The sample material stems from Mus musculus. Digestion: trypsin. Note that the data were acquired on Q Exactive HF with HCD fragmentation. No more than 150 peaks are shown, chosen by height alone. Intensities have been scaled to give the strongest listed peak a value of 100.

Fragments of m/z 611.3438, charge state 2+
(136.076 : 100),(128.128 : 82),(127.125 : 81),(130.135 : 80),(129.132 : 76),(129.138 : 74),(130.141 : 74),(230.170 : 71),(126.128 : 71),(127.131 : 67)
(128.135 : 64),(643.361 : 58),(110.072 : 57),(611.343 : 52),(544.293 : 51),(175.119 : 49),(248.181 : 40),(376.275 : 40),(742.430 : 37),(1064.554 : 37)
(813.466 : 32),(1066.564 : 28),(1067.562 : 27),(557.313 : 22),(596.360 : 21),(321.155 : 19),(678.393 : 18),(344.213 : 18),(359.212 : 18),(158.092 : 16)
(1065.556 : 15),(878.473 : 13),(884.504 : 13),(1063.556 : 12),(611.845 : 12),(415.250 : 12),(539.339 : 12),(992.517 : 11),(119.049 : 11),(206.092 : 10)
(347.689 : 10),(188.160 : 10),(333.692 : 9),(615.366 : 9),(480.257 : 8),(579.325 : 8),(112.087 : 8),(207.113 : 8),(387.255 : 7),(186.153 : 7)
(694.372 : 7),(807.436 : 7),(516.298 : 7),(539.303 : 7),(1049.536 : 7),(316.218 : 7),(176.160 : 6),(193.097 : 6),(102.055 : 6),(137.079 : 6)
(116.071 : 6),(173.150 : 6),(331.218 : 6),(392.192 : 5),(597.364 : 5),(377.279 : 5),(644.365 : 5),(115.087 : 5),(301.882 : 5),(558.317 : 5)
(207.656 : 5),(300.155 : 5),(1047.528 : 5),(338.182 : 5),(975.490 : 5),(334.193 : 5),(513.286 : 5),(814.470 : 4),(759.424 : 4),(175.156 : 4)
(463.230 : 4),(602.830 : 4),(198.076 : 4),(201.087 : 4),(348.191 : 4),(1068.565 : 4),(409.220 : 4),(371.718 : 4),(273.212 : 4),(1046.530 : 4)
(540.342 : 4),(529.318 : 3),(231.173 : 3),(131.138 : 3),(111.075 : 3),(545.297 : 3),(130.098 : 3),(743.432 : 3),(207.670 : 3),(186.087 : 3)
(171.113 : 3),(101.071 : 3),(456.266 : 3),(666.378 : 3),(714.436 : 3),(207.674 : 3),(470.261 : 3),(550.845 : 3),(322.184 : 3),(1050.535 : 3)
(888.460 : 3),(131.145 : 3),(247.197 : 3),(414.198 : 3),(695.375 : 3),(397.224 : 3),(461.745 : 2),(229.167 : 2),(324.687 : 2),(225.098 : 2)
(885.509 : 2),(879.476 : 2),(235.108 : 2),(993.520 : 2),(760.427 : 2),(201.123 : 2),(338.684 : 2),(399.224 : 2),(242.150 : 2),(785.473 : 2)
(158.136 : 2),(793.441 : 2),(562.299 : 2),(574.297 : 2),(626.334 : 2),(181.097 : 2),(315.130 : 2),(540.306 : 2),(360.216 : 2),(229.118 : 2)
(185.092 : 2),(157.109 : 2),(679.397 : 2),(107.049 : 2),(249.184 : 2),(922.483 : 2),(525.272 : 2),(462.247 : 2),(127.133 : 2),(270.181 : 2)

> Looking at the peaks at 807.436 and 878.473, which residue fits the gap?
Delta = 71.037; match: alanine (A) (residue mass 71.037).

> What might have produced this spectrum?
[TMT6plex]-NAEVVAAYR (99%)

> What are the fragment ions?
  102.055 imm. E
  112.087 imm. R-NH3
  126.128 reporter
  127.125 reporter
  127.131 reporter
  127.133 reporter
  128.128 reporter
  128.135 reporter
  129.132 reporter
  129.138 reporter
  130.135 reporter
  130.141 reporter
  131.138 reporter
  131.145 reporter
  136.076 imm. Y
  137.079 imm. Y iso1
  157.109 y1-H2O
  158.092 y1-NH3
  171.113 internal VA
  175.119 y1
  201.087 internal AE
  201.123 internal EV-CO
  207.113 internal AY-CO
  229.118 internal EV
  230.170 cleaved tag
  231.173 cleaved tag iso1
  235.108 internal AY
  242.150 internal VAA
  270.181 internal VVA
  300.155 internal AEV
  316.218 a1
  321.155 y2-NH3
  338.182 y2
  344.213 b1
  387.255 a2
  392.192 y3-NH3
  399.224 internal AEVV
  409.220 y3
  415.250 b2
  462.247 y4-H2O
  463.230 y4-NH3
  480.257 y4
  516.298 a3
  544.293 b3
  545.297 b3 iso1
  562.299 y5-NH3
  579.325 y5
  602.830 precursor-NH3++
  611.343 precursor++
  611.845 precursor++ iso1
  615.366 a4
  626.334 b4-NH3
  643.361 b4
  644.365 b4 iso1
  678.393 y6
  679.397 y6 iso1
  714.436 a5
  742.430 b5
  743.432 b5 iso1
  785.473 a6
  807.436 y7
  813.466 b6
  814.470 b6 iso1
  878.473 y8
  879.476 y8 iso1
  884.504 b7
  885.509 b7 iso1

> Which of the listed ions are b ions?
b1, b2, b3, b4, b5, b6 and b7.

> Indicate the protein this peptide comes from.
Myosin-6 (Myh6, Q02566), residues 135 to 143 (not unique: other genes encoding it, 2).

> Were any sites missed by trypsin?
Missed sites: 0.